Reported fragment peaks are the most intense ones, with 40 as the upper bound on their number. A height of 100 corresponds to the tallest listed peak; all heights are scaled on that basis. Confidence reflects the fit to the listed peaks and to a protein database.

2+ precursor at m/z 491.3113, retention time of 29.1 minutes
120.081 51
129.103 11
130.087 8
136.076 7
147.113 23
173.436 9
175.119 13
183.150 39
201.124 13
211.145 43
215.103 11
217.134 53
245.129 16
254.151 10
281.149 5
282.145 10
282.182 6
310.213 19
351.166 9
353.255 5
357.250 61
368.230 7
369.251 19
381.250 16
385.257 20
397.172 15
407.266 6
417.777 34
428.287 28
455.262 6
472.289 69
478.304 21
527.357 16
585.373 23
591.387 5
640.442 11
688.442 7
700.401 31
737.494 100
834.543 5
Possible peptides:
1. FPPLVAPIK, 0.99
Formula: C50H80N10O10
Theoretical neutral mass: 980.6059 Da
Error: +2.2 ppm
Matched intensity: 69%
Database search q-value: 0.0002
Measured neutral mass: 980.608 Da
Residues the ladder does not order: P7-I8
Fragment annotation:
120.081 → imm. F
129.103 → y1-H2O
130.087 → y1-NH3
147.113 → y1
183.150 → int(PL-CO)
211.145 → int(PL)
217.134 → a2
245.129 → b2
282.182 → int(API)
310.213 → int(PLV)
357.250 → y3
369.251 → y7²⁺
381.250 → int(PLVA)
407.266 → int(PPLV)
417.777 → y8²⁺
428.287 → y4
455.262 → b4
478.304 → int(PPLVA)
527.357 → y5
591.387 → int(PLVAPI)
640.442 → y6
737.494 → y7
834.543 → y8

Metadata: Sample source (organism): Arabidopsis thaliana. Anti-FLAG affinity purification of Pol V from T87 cells, anion exchange, filter-aided urea/IAA processing, trypsin digestion; C18 nanoLC 60 min gradient, Q Exactive data-dependent top 10 HCD. The sample: strain: T87 cell line; material: cultured cells; genotype: stably expressing 3xFLAG-10xHis-NRPE1 and GFP; extract: anti-FLAG affinity purified Pol V complex; medium: JPL3 medium. Digested with trypsin. Acquisition details: instrument Q Exactive, fragmentation HCD.